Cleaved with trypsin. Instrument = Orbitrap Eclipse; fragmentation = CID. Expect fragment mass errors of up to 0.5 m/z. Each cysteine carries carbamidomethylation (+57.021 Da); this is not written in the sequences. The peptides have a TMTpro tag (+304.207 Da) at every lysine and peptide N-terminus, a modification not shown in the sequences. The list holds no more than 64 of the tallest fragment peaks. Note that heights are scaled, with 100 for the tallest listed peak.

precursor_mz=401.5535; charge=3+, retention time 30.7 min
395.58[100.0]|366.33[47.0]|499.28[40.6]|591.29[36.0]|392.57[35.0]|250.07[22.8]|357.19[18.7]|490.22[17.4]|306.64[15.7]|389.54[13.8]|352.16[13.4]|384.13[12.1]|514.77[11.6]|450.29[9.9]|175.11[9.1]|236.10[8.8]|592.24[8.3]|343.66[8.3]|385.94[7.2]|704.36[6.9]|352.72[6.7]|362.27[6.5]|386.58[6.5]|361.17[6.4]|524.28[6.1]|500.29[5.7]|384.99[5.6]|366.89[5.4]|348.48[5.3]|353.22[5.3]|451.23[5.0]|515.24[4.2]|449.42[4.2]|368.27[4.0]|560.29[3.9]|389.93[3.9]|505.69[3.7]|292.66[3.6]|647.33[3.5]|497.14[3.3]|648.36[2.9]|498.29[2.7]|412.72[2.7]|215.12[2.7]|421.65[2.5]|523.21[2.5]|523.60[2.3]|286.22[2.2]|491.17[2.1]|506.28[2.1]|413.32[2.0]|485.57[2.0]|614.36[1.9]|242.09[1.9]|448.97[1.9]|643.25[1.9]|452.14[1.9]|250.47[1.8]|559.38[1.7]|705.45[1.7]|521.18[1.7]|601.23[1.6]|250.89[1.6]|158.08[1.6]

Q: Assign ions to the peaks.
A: 175.11 [y1] | 361.17 [y3] | 490.22 [y4] | 591.29 [y5] | 704.36 [y6] | 352.72 [y6²⁺] | 362.27 [b1] | 499.28 [b2] | 250.07 [b2²⁺] | 306.64 [b3²⁺] | 357.19 [b4²⁺] | 514.77 [b7²⁺] | 343.66 [y6-H2O²⁺] | 395.58 [parent-H2O³⁺] | 491.17 [y4 isotope] | 500.29 [b2 isotope] | 592.24 [y5 isotope] | 705.45 [y6 isotope]

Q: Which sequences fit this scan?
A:
- GHLTEADR 99%

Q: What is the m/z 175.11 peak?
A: The ion at m/z 175.11 is y1, corresponding to the last residue (R), charge 1+.

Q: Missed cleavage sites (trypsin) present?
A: Zero.

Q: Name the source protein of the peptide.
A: VTC domain-containing protein (KY5_4274, A0A291QCE4), residues 214 to 221.

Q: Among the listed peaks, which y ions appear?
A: y1, y3, y4, y5 and y6.